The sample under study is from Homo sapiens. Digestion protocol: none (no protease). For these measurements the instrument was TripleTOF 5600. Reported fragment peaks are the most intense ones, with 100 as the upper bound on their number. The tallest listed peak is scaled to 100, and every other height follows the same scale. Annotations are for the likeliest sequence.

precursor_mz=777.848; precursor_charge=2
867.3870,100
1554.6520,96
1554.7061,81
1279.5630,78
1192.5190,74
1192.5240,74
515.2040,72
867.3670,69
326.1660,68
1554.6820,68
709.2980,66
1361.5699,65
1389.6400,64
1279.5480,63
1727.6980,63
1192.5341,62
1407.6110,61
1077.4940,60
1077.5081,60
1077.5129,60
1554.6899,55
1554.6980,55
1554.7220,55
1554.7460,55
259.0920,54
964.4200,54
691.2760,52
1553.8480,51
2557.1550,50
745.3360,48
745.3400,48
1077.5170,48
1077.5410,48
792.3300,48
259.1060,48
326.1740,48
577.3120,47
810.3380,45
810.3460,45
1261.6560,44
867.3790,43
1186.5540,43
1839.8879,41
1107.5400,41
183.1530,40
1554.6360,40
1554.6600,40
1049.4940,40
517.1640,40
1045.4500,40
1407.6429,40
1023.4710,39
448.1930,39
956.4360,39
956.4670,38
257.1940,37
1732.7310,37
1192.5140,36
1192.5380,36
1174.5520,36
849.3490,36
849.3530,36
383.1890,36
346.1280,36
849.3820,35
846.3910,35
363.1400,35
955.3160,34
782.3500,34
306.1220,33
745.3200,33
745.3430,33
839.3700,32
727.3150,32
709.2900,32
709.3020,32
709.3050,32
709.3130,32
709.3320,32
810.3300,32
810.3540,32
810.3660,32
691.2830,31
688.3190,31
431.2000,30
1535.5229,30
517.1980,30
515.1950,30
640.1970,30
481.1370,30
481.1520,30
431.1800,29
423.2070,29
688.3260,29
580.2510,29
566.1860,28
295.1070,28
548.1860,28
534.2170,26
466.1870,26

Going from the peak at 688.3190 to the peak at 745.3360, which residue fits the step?
The gap amounts to 57.0170; the matching residue is glycine (G) at residue mass 57.0215.

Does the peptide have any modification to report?
Modifications to report: none.

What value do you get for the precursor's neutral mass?
1553.681 Da, calculated as (m/z − 1.00728) × 2.

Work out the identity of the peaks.
688.32 is y6, 745.34 is y7 +G, 846.39 is y8 +T, 709.31 is b7, 810.35 is b8 +T, 867.38 is b9 +G, 964.42 is b10 +P, 1077.51 is b11 +L, 1192.54 is b12 +D, 1279.56 is b13 +S, 1407.64 is b14 +Q, 259.09 is y2-NH3, 346.13 is y3-NH3, 727.32 is y7-H2O, 448.19 is b5-H2O, 691.28 is b7-H2O, 792.33 is b8-H2O, 849.35 is b9-H2O, 1389.64 is b14-H2O, 1554.68 is parent

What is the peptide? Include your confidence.
GPSSHGWTGPLDSQE (confident)